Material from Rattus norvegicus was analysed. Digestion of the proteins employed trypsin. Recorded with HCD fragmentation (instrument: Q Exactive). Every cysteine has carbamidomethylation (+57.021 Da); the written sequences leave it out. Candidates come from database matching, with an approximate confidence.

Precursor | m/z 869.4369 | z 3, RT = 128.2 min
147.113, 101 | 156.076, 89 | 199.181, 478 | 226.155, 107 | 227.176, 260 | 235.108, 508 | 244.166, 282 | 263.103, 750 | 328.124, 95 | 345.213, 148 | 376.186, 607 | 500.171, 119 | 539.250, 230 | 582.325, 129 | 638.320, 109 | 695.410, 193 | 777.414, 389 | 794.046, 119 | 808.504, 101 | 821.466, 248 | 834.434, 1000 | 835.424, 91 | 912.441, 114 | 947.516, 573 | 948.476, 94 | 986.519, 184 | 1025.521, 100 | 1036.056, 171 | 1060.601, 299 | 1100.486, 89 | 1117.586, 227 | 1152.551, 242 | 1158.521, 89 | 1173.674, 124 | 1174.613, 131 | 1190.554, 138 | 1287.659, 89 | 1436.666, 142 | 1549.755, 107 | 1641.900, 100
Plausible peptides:
  LLPDWKDVEETKPELSLLGDGDH	uncertain
Annotation:
147.113, 101 n/a | 156.076, 89 y1 | 199.181, 478 a2 | 226.155, 107 n/a | 227.176, 260 b2 | 235.108, 508 n/a | 244.166, 282 n/a | 263.103, 750 n/a | 328.124, 95 y3 | 345.213, 148 n/a | 376.186, 607 n/a | 500.171, 119 y5 | 539.250, 230 n/a | 582.325, 129 n/a | 638.320, 109 n/a | 695.410, 193 n/a | 777.414, 389 n/a | 794.046, 119 y21^3 | 808.504, 101 n/a | 821.466, 248 n/a | 834.434, 1000 n/a | 835.424, 91 n/a | 912.441, 114 n/a | 947.516, 573 n/a | 948.476, 94 n/a | 986.519, 184 n/a | 1025.521, 100 n/a | 1036.056, 171 n/a | 1060.601, 299 n/a | 1100.486, 89 n/a | 1117.586, 227 n/a | 1152.551, 242 y11 | 1158.521, 89 n/a | 1173.674, 124 n/a | 1174.613, 131 n/a | 1190.554, 138 y21^2 | 1287.659, 89 n/a | 1436.666, 142 n/a | 1549.755, 107 n/a | 1641.900, 100 n/a